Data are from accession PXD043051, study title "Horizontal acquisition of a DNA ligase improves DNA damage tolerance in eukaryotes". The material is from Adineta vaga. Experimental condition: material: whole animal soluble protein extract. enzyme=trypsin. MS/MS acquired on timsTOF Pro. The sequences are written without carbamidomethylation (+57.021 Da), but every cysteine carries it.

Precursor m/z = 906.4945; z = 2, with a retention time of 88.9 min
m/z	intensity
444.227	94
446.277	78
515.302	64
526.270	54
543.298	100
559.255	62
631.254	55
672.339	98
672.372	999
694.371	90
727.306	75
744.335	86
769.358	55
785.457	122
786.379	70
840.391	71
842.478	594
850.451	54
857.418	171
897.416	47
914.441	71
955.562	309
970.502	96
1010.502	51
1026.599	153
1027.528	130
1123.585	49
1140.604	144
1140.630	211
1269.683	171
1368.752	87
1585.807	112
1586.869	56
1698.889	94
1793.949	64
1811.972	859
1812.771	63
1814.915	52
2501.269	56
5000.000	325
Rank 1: ILGCVENALGLPEWIK
Est. probability: 99%
Mods: only the fixed ones
Error: +5.1 ppm
Explained intensity: 78%
Bonds covered: 11 of 15
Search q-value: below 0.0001
Neutral mass: 1810.974 Da
Explained peaks: b4 (444.23); y3 (446.28); a5 (515.30); int(LPEW) (526.27); b5 (543.30); b6 (672.34); y5 (672.37); b7-NH3 (769.36); y6 (785.46); b7 (786.38); b8-NH3 (840.39); y7 (842.48); b8 (857.42); y8 (955.56); b9 (970.50); b10-NH3 (1010.50); y9 (1026.60); b10 (1027.53); b11-NH3 (1123.59); b11 (1140.60); y11 (1269.68); y12 (1368.75); y14 (1585.81); y15 (1698.89); prec (1811.97)